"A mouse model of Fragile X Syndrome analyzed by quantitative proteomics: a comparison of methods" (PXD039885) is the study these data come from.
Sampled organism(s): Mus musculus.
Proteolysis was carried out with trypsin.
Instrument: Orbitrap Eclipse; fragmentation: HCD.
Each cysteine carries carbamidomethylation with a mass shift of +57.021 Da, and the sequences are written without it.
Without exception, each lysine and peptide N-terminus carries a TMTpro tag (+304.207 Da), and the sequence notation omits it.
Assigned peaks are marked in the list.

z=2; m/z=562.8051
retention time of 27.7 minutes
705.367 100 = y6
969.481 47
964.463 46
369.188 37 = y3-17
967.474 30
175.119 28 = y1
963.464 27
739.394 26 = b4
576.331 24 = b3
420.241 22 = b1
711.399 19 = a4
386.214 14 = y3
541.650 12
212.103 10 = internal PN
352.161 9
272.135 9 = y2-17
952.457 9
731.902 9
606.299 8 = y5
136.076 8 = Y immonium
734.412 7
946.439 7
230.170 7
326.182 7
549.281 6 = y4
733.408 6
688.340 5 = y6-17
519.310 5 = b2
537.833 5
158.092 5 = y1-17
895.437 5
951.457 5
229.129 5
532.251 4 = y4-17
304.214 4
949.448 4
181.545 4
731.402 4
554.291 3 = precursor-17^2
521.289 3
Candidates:
  DVGYPNR - 99%
Modifications: only the fixed ones | Elemental formula: C43[13C]7H78N12[15N]2O15 | Calculated mass: 1123.5947 Da | Error: +0.9 ppm | Bonds covered: 5 of 6 | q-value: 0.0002 | From protein: IQ motif and SEC7 domain-containing protein 2 (Iqsec2, Q5DU25) | Residues: 113-119 | Precursor neutral mass: 1123.596 Da | Stretches of unproven order: P5-N6